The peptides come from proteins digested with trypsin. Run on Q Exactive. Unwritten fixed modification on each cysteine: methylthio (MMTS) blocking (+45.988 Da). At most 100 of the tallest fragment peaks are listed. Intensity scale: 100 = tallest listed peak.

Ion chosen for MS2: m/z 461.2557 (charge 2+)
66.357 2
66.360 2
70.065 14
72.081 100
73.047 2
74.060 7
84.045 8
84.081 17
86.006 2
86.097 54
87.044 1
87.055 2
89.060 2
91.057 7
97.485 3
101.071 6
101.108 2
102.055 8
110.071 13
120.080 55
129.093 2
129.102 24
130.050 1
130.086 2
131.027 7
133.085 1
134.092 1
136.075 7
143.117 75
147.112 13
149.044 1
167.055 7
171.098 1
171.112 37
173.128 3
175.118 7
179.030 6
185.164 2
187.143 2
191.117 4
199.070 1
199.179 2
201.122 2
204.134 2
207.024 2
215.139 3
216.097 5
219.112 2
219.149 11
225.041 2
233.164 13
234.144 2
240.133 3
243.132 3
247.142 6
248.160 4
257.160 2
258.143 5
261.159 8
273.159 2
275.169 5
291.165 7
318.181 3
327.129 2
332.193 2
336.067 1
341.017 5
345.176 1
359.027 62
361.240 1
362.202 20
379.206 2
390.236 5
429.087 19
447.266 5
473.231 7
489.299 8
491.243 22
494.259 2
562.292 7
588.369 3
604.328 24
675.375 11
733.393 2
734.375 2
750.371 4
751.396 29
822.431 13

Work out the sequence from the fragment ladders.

Neutral precursor mass: 920.497 Da, from m/z 461.2557 at charge 2+.

y ions: C-terminus first, starting mass water plus a proton (19.018):
y1 147.112: +128.094 = K
y2 275.169: +128.057 = Q
y3 362.202: +87.033 = S
y4 491.243: +129.041 = E
y5 604.328: +113.085 = L/I
y6 751.396: +147.068 = F
y7 822.431: +71.035 = A
End of the y ladder to MH+: 99.07 = V

Beginning at a proton (1.007), read the b ions from the N-terminus:
b2 171.112: +170.105 = a gap that fits A + V, or G + L/I (order open)
b3 318.181: +147.069 = F

The peptide comes out as VAFLESQK, calculated mass 920.497 Da. Caveat: nothing in these steps tells L from I.

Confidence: very strong, 99%
Ions assigned:
ion	m/z
immonium V	72.08
immonium E-H2O	84.05
immonium K-NH3	84.08
immonium L/I	86.10
immonium Q	101.07
immonium K	101.11
immonium E	102.06
immonium F	120.08
y1-H2O	129.10
y1-NH3	130.09
a2	143.12
y1	147.11
b2	171.11
AF-CO internal	191.12
LE-CO internal	215.14
SQ internal	216.10
AF internal	219.11
FL-CO internal	233.16
LE internal	243.13
y2-H2O	257.16
y2-NH3	258.14
FL internal	261.16
y2	275.17
b3	318.18
AFL internal	332.19
y3-NH3	345.18
y3	362.20
y4-H2O	473.23
y4	491.24
y5	604.33
y6-NH3	734.38
y6	751.40
y7	822.43